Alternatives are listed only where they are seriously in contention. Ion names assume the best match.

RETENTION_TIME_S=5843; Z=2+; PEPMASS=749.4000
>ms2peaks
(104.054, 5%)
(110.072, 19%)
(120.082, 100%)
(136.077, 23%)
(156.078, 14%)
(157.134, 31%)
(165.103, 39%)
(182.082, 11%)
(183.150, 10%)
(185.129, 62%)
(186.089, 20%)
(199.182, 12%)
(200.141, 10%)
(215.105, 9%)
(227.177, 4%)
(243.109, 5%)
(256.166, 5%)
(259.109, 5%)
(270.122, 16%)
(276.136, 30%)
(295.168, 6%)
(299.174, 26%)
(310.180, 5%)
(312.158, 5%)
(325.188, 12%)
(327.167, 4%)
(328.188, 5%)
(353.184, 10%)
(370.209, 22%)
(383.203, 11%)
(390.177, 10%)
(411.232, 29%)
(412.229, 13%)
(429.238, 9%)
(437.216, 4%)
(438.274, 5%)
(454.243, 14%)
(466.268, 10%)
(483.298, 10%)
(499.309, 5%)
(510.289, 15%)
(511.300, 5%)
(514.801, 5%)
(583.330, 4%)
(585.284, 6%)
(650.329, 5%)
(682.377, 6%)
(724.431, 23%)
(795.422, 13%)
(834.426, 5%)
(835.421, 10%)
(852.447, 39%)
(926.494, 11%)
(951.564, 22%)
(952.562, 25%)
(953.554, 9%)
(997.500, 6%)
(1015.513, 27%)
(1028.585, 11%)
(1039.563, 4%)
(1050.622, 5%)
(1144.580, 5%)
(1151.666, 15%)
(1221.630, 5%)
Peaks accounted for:
y1: 156.078
y2: 270.122
y3: 383.203
y4: 454.243
y5: 585.284
y7: 795.422
y8: 852.447
y9: 1015.513
b2: 185.129
b3: 256.166
b4: 370.209
b5: 483.298
y4-NH3: 437.216
y8-NH3: 835.421
b4-NH3: 353.184
b5-NH3: 466.268
a2: 157.134
internal IAN: 299.174
M immonium: 104.054
H immonium: 110.072
Y immonium: 136.077
Peptide call: AIANLYGPLMALNH - confident, 99%
Formula: C68H108N18O18S | Calculated monoisotopic mass: 1496.7810 Da | Mass error: +3.0 ppm | Backbone bonds with an ion: 11 of 13 | From protein: Ran GTPase-activating protein 1 (RANGAP1, P46060) | Location: 531-544 | Stretches of unproven order: A1-I2, P8-L9

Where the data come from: Source organism: Homo sapiens. The sample: material: cultured cells; fraction: HILIC fraction 06. How were the ions fragmented? By HCD.